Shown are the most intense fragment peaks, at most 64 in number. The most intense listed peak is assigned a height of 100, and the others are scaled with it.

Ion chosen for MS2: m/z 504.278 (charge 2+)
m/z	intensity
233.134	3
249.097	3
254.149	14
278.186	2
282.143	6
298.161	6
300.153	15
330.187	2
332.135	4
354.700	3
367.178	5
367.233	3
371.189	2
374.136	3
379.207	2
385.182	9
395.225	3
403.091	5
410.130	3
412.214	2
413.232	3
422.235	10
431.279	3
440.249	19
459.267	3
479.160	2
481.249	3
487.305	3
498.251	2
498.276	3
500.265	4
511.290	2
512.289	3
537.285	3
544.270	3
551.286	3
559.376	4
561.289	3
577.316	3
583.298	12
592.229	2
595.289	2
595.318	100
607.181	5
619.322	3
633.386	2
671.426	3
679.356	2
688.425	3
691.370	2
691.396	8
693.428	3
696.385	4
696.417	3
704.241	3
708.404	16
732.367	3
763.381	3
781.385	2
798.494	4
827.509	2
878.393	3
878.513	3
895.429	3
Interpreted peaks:
ion	m/z
y3	385.182
y4	498.276
y5	595.318
y5++	298.161
y6	708.404
y6++	354.700
y8	878.513
b3	300.153
b4	413.232
y3-H2O	367.178
y4-NH3	481.249
y5-H2O	577.316
y6-NH3	691.370
b3-H2O	282.143
b4-H2O	395.225
internal PLTQ	440.249
Suggested sequence: EGLLPLTQH (0.98)
PTMs: none; Calculated mass: 1006.5447 Da; Matched intensity: 53%; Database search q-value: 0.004; Source protein: Putative aldolase class 2 protein CC_1201 (CC_1201, Q9A8Z4); Position in protein: 128-136; Protein's organism: Caulobacter vibrioides; Neutral mass: 1006.541 Da; Termini: one end was not made by the enzyme; Residues the ladder does not order: G2-L3, T7-H9

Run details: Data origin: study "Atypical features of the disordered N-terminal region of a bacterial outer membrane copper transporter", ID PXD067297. The sample derives from Caulobacter vibrioides NA1000. Enzymatic digestion was performed using trypsin. MS/MS acquired on timsTOF Pro.